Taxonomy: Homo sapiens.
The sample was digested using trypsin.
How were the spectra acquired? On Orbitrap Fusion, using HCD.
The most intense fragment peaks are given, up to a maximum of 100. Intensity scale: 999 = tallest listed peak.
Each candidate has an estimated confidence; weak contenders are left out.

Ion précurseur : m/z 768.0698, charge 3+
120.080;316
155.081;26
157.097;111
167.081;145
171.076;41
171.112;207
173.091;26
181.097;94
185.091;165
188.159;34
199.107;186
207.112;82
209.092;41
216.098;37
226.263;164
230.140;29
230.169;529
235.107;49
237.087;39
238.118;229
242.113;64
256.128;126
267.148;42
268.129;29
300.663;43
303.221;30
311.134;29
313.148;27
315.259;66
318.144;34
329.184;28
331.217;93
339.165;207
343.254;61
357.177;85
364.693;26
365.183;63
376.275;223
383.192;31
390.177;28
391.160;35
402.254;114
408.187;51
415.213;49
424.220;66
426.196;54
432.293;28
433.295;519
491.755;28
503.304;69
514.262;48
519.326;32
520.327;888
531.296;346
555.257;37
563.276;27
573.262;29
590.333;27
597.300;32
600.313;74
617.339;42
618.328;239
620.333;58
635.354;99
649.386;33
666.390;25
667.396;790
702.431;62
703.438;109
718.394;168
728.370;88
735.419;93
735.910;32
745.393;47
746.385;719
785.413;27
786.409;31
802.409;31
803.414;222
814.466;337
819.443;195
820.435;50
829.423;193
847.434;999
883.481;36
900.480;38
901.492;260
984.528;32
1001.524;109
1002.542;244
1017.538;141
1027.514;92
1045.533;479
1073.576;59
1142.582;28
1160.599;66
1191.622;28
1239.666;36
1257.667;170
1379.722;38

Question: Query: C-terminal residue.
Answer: Lysine [K].

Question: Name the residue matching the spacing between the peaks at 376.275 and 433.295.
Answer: Gap: 57.020 | Match: glycine (G) | Residue mass: 57.021

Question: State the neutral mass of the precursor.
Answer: First m/z − 1.00728, then × 3: 2301.188 Da.

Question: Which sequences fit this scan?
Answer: (tmt)-TAESQTPTPSATSFFSGK(tmt)
Posterior probability: 99%
Alternative assignments: -

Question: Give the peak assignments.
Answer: immonium F 120.080, int(AT-H2O) 155.081, int(PS-CO) 157.097, int(PS-H2O) 167.081, int(TP-CO) 171.112, int(AT) 173.091, int(TP-H2O) 181.097, int(PS) 185.091, int(TP) 199.107, int(SF-CO) 207.112, int(SQ) 216.098, whole tag 230.169, int(SF) 235.107, int(PSA-H2O) 238.118, int(PSA) 256.128, a1 303.221, b1 331.217, int(TPSA) 357.177, y1 376.275, int(PTPS) 383.192, b2 402.254, y2 433.295, a3 503.304, y3 520.327, b3 531.296, a4 590.333, b4-H2O 600.313, b4 618.328, y10-H2O 2+ 620.333, y4-H2O 649.386, y4 667.396, a5 718.394, b5-H2O 728.370, b5 746.385, y5 814.466, a6 819.443, b6-H2O 829.423, b6 847.434, y6-H2O 883.481, y6 901.492, y7-H2O 984.528, y7 1002.542, a8 1017.538, b8-H2O 1027.514, b8 1045.533, y8 1073.576, b9 1142.582, y10 1257.667

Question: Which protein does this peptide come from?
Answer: Double-stranded RNA-specific adenosine deaminase (ADAR, P55265), residues 596 to 613.